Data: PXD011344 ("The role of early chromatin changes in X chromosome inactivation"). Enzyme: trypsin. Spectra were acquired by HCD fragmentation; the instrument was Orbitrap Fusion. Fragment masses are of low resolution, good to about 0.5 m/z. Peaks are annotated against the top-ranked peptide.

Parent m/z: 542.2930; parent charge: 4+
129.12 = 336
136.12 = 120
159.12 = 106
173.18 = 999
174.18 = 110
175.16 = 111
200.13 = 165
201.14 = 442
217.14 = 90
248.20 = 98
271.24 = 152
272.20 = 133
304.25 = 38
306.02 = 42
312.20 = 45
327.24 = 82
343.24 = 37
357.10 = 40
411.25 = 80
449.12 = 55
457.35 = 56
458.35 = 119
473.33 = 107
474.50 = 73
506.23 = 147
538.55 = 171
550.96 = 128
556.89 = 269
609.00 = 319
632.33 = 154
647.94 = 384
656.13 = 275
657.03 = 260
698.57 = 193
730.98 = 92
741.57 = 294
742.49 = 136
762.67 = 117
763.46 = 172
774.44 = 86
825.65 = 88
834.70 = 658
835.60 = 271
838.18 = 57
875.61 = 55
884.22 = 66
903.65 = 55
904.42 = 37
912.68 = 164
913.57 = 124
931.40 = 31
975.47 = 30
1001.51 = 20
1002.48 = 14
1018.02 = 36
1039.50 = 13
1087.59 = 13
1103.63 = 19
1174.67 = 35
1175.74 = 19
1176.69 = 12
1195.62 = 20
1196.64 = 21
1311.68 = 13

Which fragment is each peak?
129.12: y_1-H2O | 136.12: Imm-Y | 159.12: Imm-W | 173.18: a_2 | 201.14: b_2 | 343.24: b_4 | 473.33: y_4 | 556.89: y_14(3+) | 609.00: y_16(3+) | 656.13: y_18(3+) or y_11(2+) | 741.57: y_13(2+) | 825.65: y_14-H2O(2+) | 834.70: y_14(2+) | 884.22: y_15(2+) | 903.65: y_16-H2O(2+) | 912.68: y_16(2+) | 975.47: y_8 | 1001.51: b_19-H2O(2+) | 1103.63: y_9 | 1174.67: y_10 | 1175.74: y_10 iso1 | 1311.68: y_11

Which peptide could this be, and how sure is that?
SLAAGVWGLHAQTHTYPTKK
Assignment confidence: secure
Other candidates: none

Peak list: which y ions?
y4, y8, y9, y10, y11, y13, y14, y15 and y16.

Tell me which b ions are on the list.
b2 and b4.